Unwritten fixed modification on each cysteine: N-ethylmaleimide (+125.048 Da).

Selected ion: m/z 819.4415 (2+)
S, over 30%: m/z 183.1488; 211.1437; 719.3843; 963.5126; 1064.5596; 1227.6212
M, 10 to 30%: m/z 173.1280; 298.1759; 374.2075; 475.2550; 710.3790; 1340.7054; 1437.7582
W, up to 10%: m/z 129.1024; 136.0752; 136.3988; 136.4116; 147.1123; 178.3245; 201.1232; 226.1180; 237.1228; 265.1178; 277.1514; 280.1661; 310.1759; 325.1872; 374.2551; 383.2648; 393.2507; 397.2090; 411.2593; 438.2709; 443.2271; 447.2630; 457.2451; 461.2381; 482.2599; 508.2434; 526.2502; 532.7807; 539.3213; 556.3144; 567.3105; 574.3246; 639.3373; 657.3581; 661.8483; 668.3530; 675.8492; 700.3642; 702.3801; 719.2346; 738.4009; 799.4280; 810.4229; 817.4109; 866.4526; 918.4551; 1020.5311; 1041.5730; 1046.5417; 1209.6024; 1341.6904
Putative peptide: SLPIYTPQVIESYK (almost certain)
Molecular formula: C77H120N16O23; Theoretical neutral mass: 1636.8712 Da; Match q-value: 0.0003; Precursor neutral mass: 1636.868 Da
Fragment ions: y1-H2O (129.1024); imm Y (136.0752); y1 (147.1123); a2 (173.1280); int LP-CO (183.1488); b2 (201.1232); int LP (211.1437); int PQ (226.1180); int YT-CO (237.1228); int YT (265.1178); b3-H2O (280.1661); b3 (298.1759); y2 (310.1759); int PQV (325.1872); int PIY (374.2075); a4 (383.2648); b4-H2O (393.2507); y3 (397.2090); b4 (411.2593); int PQVI (438.2709); int PIYT (475.2550); y8^2 (482.2599); y4-H2O (508.2434); y4 (526.2502); y9^2 (532.7807); b5-H2O (556.3144); int PQVIE (567.3105); b5 (574.3246); y5 (639.3373); b6-H2O (657.3581); y11-H2O^2 (661.8483); int PIYTPQ (700.3642); y12-H2O^2 (710.3790); y12^2 (719.3843); y6 (738.4009); y7 (866.4526); y8 (963.5126); y9-H2O (1046.5417); y9 (1064.5596); y10-H2O (1209.6024); y10 (1227.6212); y11 (1340.7054); y12 (1437.7582)

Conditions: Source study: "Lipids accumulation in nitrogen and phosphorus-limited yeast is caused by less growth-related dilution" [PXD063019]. Organisms in this study: Yarrowia lipolytica and Rhodotorula toruloides. Recorded for this sample: strain: IFO0880; material: cells; method: label-free data-dependent acquisition, Orbitrap Fusion Lumos. The protein sample was treated with trypsin for digestion. Fragmentation type: HCD.